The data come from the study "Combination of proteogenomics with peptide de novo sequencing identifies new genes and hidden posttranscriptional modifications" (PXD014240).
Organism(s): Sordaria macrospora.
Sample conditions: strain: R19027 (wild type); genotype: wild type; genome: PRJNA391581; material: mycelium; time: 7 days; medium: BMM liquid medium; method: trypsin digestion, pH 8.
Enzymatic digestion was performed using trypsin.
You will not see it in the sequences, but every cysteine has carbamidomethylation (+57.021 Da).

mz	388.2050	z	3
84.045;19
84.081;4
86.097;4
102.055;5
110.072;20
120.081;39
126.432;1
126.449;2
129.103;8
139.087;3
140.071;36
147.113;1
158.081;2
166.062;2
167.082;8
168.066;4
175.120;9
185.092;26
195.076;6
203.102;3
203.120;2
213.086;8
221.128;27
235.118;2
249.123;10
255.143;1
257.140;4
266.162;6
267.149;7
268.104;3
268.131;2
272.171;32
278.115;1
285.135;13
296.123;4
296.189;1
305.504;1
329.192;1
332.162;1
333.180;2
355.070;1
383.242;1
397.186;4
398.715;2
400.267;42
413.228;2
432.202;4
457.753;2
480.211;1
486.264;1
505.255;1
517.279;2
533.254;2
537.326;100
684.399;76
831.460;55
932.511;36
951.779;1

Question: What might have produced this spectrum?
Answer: ETTFFHKPR, 99%

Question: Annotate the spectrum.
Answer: imm E-H2O 84.045 | imm K-NH3 84.081 | a1 102.055 | imm H 110.072 | imm F 120.081 | y1 175.120 | a2 203.102 | b2-H2O 213.086 | int TF-CO 221.128 | int TF 249.123 | y2-NH3 255.143 | int FH-CO 257.140 | int HK 266.162 | y2 272.171 | int FH 285.135 | y3-NH3 383.242 | y3 400.267 | int FHK 413.228 | int FFH 432.202 | y7-H2O++ 457.753 | y8++ 517.279 | int TFFH 533.254 | y4 537.326 | y5 684.399 | y6 831.460 | y7 932.511

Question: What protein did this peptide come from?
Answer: ER membrane protein complex subunit 1 (SMACR_01299, A0A8S8ZUR7), residues 43 to 51.

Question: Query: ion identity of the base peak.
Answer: m/z 537.326 is due to y4, that is, the last 4 residues (HKPR), charge 1+.

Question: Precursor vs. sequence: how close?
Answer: The calculated m/z is 388.2050, so the error is +0.1 ppm.